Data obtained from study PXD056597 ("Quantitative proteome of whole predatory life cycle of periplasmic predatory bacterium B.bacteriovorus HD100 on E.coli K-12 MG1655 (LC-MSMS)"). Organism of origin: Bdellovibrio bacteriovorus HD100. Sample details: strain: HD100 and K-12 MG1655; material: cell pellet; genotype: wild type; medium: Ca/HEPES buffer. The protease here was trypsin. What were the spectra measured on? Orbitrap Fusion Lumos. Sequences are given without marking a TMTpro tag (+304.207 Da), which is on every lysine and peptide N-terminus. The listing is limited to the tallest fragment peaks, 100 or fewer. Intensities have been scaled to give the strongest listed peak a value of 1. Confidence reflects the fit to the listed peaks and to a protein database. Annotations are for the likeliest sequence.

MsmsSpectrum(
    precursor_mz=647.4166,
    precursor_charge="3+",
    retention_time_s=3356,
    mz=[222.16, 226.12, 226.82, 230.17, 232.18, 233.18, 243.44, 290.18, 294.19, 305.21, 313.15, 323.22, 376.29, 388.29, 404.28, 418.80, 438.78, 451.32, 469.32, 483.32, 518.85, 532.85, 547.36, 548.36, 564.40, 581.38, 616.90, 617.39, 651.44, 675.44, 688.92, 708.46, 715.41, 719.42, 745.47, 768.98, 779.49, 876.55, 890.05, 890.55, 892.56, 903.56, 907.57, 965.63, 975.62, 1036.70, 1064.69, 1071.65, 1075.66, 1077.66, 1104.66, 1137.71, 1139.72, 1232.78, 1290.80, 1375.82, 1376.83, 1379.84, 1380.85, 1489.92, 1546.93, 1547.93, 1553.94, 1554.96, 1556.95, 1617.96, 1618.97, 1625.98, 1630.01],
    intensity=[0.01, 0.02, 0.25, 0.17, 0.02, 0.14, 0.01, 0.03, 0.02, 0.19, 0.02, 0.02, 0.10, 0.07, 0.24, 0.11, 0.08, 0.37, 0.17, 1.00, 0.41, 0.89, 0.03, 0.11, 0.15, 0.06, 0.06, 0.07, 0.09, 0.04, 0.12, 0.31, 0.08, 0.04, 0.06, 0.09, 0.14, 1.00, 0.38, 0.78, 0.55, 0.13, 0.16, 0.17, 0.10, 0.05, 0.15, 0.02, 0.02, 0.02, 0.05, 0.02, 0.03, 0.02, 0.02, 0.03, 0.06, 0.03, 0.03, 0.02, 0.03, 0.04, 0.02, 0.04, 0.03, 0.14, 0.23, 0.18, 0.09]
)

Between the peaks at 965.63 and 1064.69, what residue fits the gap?
The interval measures 99.06 and matches valine (V), residue mass 99.07.

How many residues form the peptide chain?
Number of residues: 10.

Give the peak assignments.
226.12 internal PAG; 305.21 intact tag; 313.15 internal PAGS; 376.29 a1; 404.28 b1; 418.80 b2 2+; 438.78 y6 2+; 451.32 y1; 483.32 b3 2+; 532.85 b4 2+; 564.40 y2; 581.38 b5 2+; 616.90 b6 2+; 617.39 b6 2+ 13C; 651.44 y3; 688.92 b8 2+; 708.46 y4; 745.47 b9 2+; 768.98 y9 2+; 779.49 y5; 876.55 y6; 965.63 b3; 975.62 y7; 1036.70 a4; 1064.69 b4; 1104.66 y8; 1232.78 b6; 1376.83 b8; 1489.92 b9

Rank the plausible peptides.
VKEVPAGSLK, 0.99

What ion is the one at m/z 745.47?
m/z 745.47 represents b9 2+, namely the first 9 residues (VKEVPAGSL), charge 2+.